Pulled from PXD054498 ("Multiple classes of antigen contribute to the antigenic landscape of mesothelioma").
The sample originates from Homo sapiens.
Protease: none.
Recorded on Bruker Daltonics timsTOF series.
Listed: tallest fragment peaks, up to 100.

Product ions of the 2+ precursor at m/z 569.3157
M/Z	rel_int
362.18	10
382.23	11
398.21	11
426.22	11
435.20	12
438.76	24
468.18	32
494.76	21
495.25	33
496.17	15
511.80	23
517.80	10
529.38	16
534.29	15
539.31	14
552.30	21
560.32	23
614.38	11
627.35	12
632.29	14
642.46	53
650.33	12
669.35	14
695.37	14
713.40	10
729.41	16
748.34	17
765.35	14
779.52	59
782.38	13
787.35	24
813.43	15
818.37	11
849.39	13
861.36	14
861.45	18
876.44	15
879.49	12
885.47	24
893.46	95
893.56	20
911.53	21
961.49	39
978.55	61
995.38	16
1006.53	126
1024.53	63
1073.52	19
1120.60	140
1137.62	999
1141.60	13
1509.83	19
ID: DENHLRKLL - 0.99
Modified residues: none | Theoretical neutral mass: 1136.6302 Da | Error: -11.7 ppm | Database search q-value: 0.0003 | Protein: Interferon-induced protein 44-like (IFI44L, Q53G44) | Organism: Homo sapiens | Neutral mass: 1136.617 Da
Fragment annotation:
1137.62,parent
1006.53,b8
893.46,b7
978.55,a8
779.52,y6
642.46,y5
495.25,b8-NH3++
468.18,a4
438.76,y7-NH3++
511.80,y8++
560.32,parent-H2O++
494.76,b8-H2O++
893.56,y7
748.34,b6-NH3
529.38,y4
876.44,b7-NH3
496.17,b4
765.35,b6